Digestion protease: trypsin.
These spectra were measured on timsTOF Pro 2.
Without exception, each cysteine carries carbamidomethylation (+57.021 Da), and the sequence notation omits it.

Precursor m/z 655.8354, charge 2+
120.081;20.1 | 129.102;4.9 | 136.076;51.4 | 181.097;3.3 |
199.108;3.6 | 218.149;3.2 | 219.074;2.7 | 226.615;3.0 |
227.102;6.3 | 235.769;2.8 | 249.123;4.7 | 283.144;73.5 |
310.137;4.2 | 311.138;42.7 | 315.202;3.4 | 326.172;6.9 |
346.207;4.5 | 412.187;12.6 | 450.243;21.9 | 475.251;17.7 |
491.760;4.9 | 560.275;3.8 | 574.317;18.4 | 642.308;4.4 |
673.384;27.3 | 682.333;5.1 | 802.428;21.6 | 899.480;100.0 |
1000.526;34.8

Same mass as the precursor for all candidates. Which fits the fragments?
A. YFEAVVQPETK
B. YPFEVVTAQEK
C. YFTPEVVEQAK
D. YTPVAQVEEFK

YFTPEVVEQAK (C).

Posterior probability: 0.99
Fragment ions: F immonium 120.08, y1-18 129.10, Y immonium 136.08, int TP-18 181.10, int TP 199.11, y2 218.15, int PE 227.10, int FT 249.12, a2 283.14, b2 311.14, int PEV 326.17, y3 346.21, b3 412.19, y8(2+) 450.24, y4 475.25, y9-18(2+) 491.76, y5 574.32, y6 673.38, int PEVVEQ 682.33, y7 802.43, y8 899.48, y9 1000.53